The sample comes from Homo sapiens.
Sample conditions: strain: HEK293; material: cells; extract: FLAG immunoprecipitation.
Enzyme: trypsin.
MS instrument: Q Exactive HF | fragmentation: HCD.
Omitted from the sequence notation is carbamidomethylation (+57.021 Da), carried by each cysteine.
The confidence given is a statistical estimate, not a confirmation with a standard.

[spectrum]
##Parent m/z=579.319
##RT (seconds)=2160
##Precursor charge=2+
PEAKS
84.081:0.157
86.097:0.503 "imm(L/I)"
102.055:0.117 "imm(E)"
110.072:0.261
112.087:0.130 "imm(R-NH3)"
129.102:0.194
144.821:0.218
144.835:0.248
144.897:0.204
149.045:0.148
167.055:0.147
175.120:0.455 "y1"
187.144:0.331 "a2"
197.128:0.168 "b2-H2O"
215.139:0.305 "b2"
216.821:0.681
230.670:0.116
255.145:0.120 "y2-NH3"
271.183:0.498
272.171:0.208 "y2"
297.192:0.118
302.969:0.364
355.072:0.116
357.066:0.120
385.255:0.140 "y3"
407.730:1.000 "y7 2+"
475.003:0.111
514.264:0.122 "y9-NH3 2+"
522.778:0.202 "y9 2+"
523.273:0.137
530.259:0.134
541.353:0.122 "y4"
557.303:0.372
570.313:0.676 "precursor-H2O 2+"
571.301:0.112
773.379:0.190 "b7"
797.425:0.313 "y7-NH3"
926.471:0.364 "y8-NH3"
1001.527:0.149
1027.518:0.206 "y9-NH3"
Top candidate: LTEGSERLPR - high
Mods: none
Explained intensity: 55%
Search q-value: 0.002
From protein: Histone acetyltransferase KAT6A (KAT6A, Q92794)
Position in protein: 962-971
Protein's organism: Homo sapiens
Observed mass: 1156.623 Da
Order taken from the database: G4-E6